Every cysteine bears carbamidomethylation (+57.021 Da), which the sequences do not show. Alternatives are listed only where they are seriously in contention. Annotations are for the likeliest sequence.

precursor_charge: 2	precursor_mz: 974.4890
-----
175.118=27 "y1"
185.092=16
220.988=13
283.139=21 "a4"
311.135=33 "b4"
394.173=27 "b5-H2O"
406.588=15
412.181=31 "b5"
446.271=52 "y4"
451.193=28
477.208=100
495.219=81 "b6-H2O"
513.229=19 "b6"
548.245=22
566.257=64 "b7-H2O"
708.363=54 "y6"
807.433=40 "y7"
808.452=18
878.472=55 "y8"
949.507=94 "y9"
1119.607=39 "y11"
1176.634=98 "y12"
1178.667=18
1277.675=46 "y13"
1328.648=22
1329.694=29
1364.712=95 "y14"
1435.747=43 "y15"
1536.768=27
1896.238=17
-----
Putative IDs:
* [-17.0265]-QAGATTASTGGLAAVFDTVAR [high]
Mass error: -3.2 ppm | Matched intensity: 74% | Cleavages seen: 13 of 20 | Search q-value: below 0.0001 | Neutral mass: 1946.963 Da

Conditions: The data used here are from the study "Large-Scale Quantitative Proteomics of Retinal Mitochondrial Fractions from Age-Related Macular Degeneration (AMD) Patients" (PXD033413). Sampled organism(s): Homo sapiens. Sample details: material: retinal pigment epithelium, organelle-enriched fraction; clinical group: early AMD (Minnesota Grading System stage 2). The digestion used trypsin. Acquired on Orbitrap Fusion Lumos.